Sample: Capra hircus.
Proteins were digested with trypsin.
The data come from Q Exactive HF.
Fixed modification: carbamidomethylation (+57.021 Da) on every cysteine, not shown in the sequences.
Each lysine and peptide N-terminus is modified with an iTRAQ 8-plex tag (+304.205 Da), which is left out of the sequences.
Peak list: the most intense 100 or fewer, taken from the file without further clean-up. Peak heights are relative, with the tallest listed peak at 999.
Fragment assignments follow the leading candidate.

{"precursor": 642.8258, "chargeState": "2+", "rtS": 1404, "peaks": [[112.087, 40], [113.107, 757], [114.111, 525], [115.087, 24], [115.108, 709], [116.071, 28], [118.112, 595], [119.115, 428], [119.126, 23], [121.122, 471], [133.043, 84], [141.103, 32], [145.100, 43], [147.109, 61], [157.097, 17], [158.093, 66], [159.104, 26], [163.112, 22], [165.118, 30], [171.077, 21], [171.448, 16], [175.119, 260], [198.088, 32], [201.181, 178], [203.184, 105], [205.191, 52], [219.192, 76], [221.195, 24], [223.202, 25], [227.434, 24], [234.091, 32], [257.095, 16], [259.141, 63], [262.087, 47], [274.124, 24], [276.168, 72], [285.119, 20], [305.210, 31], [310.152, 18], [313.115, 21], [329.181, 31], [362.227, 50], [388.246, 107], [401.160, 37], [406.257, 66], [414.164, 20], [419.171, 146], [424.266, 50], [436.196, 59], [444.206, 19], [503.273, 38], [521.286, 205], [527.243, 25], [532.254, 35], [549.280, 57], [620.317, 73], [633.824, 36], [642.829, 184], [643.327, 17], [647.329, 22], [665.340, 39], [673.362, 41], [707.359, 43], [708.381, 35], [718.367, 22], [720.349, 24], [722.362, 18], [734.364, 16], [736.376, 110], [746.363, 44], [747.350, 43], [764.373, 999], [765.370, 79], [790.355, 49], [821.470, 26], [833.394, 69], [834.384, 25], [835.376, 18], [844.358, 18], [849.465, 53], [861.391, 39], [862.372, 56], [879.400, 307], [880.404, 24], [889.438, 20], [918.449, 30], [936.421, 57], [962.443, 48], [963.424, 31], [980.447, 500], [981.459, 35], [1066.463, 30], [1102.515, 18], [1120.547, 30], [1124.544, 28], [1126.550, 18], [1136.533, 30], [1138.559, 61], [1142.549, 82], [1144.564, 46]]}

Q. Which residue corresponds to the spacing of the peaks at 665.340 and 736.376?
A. Peak-to-peak difference 71.036; matches alanine (A), residue mass 71.037.

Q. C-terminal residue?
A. Arginine (R).

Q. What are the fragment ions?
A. 112.087 imm. R-NH3; 113.107 reporter; 114.111 reporter; 115.108 reporter; 118.112 reporter; 119.115 reporter; 121.122 reporter; 133.043 imm. C(cam); 158.093 y1-NH3; 175.119 y1; 234.091 int(CT-CO); 259.141 y2-NH3; 262.087 int(CT); 274.124 int(LC); 276.168 y2; 305.210 tag ion; 329.181 int(GSAL); 406.257 b1; 419.171 y3-NH3; 436.196 y3; 503.273 b2-H2O; 521.286 b2; 532.254 y4-NH3; 549.280 y4; 620.317 y5; 633.824 precursor-H2O^2; 642.829 precursor^2; 643.327 precursor^2 iso1; 647.329 b4-H2O; 665.340 b4; 707.359 y6; 708.381 a5; 718.367 b5-H2O; 736.376 b5; 746.363 y7-H2O; 747.350 y7-NH3; 764.373 y7; 765.370 y7 iso1; 821.470 a6; 849.465 b6; 861.391 y8-H2O; 862.372 y8-NH3; 879.400 y8; 880.404 y8 iso1

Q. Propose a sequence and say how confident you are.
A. TN[+0.9840]GSALCTR
Probability: 0.99
Competing matches: none

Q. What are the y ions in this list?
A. y1, y2, y3, y4, y5, y6, y7 and y8.

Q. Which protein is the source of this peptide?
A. Protein flightless-1 homolog (A0A8C2R7X1), residues 1098 to 1106 (other genes whose proteins hold it: 7).

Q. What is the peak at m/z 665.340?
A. Identity of m/z 665.340: b4 - the first 4 residues (TNGS), charge 1+.

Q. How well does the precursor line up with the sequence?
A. Using the theoretical m/z of 642.8296, one obtains an error of -5.9 ppm.